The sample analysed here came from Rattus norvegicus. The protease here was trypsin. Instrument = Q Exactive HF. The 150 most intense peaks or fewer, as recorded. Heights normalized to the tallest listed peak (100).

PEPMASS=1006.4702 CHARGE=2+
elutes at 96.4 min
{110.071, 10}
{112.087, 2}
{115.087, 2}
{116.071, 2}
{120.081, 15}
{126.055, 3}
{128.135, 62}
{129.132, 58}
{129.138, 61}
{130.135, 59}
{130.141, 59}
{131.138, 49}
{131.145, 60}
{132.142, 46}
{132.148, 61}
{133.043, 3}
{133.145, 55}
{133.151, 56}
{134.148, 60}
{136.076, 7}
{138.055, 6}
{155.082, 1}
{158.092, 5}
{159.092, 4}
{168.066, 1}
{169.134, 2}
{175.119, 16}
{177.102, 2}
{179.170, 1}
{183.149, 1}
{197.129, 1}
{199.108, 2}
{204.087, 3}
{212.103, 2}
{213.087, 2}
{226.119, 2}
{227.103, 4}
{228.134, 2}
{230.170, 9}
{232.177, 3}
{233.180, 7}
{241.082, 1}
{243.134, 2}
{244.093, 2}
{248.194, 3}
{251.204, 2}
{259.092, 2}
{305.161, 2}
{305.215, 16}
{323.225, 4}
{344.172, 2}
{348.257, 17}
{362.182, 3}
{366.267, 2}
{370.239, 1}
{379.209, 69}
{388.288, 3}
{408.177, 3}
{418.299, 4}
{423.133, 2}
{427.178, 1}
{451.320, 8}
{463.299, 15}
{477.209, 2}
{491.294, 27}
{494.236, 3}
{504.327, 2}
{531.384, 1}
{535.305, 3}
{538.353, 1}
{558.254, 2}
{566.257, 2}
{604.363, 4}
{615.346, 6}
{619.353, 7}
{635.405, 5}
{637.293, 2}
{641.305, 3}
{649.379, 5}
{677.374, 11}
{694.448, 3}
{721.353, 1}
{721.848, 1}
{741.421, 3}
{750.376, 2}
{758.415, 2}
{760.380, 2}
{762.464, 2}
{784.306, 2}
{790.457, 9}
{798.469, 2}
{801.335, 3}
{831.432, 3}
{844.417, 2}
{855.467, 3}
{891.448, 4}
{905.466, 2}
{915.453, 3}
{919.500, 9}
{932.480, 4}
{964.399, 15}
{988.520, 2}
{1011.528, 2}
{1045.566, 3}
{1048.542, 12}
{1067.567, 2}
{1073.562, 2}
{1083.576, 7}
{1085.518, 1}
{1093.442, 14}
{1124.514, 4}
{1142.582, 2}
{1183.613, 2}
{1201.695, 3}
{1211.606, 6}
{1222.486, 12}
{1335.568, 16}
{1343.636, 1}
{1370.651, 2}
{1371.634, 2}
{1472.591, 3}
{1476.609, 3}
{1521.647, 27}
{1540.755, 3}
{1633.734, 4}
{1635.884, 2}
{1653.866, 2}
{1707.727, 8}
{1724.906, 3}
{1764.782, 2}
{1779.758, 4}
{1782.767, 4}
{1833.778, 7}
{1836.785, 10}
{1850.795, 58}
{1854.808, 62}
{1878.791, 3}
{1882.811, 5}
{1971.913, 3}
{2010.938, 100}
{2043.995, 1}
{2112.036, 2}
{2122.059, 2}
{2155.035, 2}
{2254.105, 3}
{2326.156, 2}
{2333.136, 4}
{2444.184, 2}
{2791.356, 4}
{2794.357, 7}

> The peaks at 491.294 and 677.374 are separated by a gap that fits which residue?
The separation is 186.080, consistent with tryptophan (W) at residue mass 186.079.

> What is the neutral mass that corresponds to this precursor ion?
Mass (neutral) 2010.926 Da, computed as (m/z − 1.00728) × 2.

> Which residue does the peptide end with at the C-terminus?
Arginine, R.

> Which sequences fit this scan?
[TMTpro]-WWLEEYC[Carbamidomethyl]FDGFR
Certainty: almost certain
Not ruled out: none in contention

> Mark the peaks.
imm(R-NH3) 112.087; imm(F) 120.081; tag reporter 128.135; tag reporter 129.132; tag reporter 129.138; tag reporter 130.135; tag reporter 130.141; tag reporter 131.138; tag reporter 131.145; tag reporter 132.142; tag reporter 132.148; imm(C(cam)) 133.043; tag reporter 133.145; tag reporter 133.151; tag reporter 134.148; imm(Y) 136.076; y1-NH3 158.092; imm(W) 159.092; y1 175.119; y2-NH3 305.161; cleaved tag 305.215; y3-NH3 362.182; y3 379.209; internal C[Carbamidomethyl]FD 423.133; a1 463.299; y4-NH3 477.209; b1 491.294; y4 494.236; internal WLEE 558.254; y5 641.305; a2 649.379; b2 677.374; a3 762.464; y6-NH3 784.306; b3 790.457; y6 801.335; b4 919.500; y7 964.399; b5 1048.542; y8 1093.442; a6 1183.613; b6 1211.606; y9 1222.486; y10 1335.568; a7 1343.636; b7 1371.634; y11 1521.647; b9 1633.734